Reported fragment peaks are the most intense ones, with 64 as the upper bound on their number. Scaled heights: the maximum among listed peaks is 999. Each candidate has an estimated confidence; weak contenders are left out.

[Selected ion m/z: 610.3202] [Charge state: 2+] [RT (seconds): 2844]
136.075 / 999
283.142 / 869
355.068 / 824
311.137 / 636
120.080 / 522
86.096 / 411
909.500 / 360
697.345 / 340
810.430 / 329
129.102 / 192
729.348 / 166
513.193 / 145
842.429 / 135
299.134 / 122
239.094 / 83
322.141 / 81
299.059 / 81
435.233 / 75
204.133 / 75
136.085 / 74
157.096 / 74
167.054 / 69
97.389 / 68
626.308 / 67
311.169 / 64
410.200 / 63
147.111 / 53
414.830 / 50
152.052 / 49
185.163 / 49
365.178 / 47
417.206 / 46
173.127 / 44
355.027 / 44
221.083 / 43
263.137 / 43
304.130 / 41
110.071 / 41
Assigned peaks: 147.11: y1 +K | 204.13: y2 +G | 263.14: y5++ +SAY | 626.31: y6 +T | 697.35: y7 +A | 810.43: y8 +L | 909.50: y9 +V | 311.14: b2 +FY | 410.20: b3 +V | 129.10: y1-H2O | 283.14: a2 | 86.10: imm(L/I) | 120.08: imm(F) | 136.08: imm(Y)
Best hit: FYVLATSAYGK [near certain, 99%]
Mods: none
Formula: C59H86N12O16
Calculated monoisotopic mass: 1218.6285 Da
Share of listed intensity explained: 66%
Cleavages seen: 7 of 10
Taxon: Saccharomyces cerevisiae
Stretches of unproven order: F1-Y2, S7-Y9

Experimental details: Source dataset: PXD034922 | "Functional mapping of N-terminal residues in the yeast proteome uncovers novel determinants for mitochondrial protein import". Origin (species): Saccharomyces cerevisiae. Recorded for this sample: strain: BY4741; material: cells; genotype: MAK3-protein A tagged; treatment: bait Mak3p (NatC); extract: IgG affinity purification of translating ribosomes (sel-TRAP). Digestion protease: trypsin. Spectra from Q Exactive, fragmentation method HCD.